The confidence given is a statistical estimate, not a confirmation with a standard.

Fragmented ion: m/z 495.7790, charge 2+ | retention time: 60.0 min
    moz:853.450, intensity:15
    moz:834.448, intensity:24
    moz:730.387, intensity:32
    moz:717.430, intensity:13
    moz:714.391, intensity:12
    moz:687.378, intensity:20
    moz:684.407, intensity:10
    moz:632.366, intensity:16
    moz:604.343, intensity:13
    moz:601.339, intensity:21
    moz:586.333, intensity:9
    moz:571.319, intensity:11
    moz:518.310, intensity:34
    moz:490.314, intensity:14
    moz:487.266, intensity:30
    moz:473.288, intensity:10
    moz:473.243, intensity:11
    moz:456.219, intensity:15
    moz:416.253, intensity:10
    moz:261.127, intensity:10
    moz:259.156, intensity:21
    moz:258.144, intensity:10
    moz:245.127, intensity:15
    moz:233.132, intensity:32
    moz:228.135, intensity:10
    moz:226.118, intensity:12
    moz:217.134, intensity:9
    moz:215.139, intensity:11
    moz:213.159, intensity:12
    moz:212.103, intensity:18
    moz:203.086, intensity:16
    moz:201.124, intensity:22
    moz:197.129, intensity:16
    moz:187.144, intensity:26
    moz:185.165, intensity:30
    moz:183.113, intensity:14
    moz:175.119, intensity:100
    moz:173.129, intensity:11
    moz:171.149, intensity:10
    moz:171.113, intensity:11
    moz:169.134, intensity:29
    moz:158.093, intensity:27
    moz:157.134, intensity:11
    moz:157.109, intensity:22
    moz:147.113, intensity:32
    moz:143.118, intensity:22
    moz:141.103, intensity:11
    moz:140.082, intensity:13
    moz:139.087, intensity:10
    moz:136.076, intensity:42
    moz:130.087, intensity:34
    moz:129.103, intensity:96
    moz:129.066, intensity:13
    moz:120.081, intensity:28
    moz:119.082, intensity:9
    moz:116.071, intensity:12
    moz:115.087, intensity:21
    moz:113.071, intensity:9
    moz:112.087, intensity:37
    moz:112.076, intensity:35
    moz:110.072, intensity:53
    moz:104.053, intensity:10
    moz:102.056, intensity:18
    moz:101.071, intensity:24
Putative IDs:
  RFTLPNSR: high, 99%
Theoretical neutral mass: 989.5407 Da
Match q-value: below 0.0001
Protein: ATP-dependent Clp protease proteolytic subunit (clpP, Q7WK83)
Organism: Bordetella bronchiseptica
Measured neutral mass: 989.543 Da
Ion assignments:
175.119,y1
112.087,imm(R-NH3)
518.310,b4
487.266,parent-NH3++
120.081,imm(F)
158.093,y1-NH3
834.448,y7
157.109,y1-H2O
687.378,y6
245.127,y2-NH3
456.219,y4-NH3
490.314,a4
473.243,y4
586.333,y5

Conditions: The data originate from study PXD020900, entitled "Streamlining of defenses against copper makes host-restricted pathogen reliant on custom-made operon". The sample comes from Bordetella bronchiseptica. French press lysis; ultracentrifugation into soluble and insoluble fractions; short SDS-PAGE stacking, one gel slice per sample, in-gel trypsin digestion; nanoLC C18 500 mm, 170 min gradient; Q Exactive HCD top-15 DDA. Recorded for this sample: material: cells; medium: Stainer-Scholte medium. The proteins had been digested by trypsin. Spectra were acquired on Q Exactive.